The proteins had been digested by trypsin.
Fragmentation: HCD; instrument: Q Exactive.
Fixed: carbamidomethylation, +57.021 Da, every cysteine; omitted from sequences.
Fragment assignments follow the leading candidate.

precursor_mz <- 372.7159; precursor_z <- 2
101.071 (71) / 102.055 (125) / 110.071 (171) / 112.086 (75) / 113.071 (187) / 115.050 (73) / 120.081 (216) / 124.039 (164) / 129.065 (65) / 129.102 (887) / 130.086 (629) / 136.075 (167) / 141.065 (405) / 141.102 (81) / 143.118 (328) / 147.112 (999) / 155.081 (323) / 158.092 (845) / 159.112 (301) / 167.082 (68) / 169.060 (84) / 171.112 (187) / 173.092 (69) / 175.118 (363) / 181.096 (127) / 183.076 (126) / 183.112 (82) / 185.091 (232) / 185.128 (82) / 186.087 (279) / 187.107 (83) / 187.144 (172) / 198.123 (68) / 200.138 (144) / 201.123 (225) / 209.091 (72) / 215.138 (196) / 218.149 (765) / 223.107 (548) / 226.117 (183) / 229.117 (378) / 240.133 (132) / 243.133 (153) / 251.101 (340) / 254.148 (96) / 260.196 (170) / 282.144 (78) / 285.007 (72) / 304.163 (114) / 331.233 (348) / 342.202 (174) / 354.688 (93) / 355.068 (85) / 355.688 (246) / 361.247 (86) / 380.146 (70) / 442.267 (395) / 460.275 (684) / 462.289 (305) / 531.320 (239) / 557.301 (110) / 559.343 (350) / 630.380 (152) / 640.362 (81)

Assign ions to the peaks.
y1 +K	147.11
y2 +A	218.15
y3 +L	331.23
y4 +E	460.28
y5 +V	559.34
y6 +A	630.38
b2 +NA	186.09
y1-H2O	129.10
y1-NH3	130.09
y2-H2O	200.14
y2-NH3	201.12
y4-H2O	442.27
b2-NH3	169.06
a2	158.09
internal VEL	342.20
Imm-E	102.06

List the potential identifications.
1) NAVELAK (high, 99%)

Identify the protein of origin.
Importin-8 (IPO8, O15397), residues 497 to 503 (not unique: other genes encoding it, 1).